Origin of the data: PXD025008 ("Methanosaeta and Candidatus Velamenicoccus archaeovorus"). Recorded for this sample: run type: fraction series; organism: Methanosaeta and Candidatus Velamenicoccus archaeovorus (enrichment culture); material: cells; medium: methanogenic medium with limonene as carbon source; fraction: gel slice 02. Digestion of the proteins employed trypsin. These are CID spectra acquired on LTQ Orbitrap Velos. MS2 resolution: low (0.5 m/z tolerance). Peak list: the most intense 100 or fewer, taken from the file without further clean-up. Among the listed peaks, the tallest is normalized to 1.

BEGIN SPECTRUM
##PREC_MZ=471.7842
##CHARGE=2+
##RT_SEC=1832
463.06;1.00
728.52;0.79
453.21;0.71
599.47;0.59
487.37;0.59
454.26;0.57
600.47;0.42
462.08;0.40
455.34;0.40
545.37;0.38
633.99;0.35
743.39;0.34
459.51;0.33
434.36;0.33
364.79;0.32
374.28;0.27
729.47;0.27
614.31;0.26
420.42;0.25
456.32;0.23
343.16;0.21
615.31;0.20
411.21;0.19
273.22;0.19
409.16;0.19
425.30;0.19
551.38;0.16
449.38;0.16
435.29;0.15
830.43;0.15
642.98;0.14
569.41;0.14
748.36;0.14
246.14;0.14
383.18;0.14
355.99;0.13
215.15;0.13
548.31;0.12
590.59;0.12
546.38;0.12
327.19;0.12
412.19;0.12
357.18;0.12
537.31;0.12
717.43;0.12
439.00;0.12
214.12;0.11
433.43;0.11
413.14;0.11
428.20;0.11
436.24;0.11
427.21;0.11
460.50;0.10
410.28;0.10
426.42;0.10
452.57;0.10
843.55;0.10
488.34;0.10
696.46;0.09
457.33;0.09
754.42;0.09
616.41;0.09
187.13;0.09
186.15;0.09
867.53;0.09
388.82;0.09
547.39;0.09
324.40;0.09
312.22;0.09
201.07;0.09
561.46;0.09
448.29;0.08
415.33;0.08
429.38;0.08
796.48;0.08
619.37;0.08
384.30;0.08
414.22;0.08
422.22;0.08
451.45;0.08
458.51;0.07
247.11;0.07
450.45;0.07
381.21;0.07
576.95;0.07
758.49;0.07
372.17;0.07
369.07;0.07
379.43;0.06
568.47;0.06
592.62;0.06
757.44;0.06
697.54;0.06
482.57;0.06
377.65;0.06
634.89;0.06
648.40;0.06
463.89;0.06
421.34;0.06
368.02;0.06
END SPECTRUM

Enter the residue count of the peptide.
Residues: 8.

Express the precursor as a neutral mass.
Subtract 1.00728 from the m/z and multiply the result by 2: 941.554 Da.

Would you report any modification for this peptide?
No modifications to list.

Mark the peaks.
y2 +VK (246.14); y3 +Q (374.28); y4 +I (487.37); y5 +I (600.47); y6 +Q (728.52); y6++ (364.79); y7 +D (843.55); b2 +VD (215.15); b3 +Q (343.16); b5 +II (569.41); b7 +QV (796.48); b5-H2O (551.38); a2 (187.13); precursor-H2O++ (463.06); y4 isotope (488.34); y6 isotope (729.47)

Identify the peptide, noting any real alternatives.
1. VDQIIQVK: secure, 99%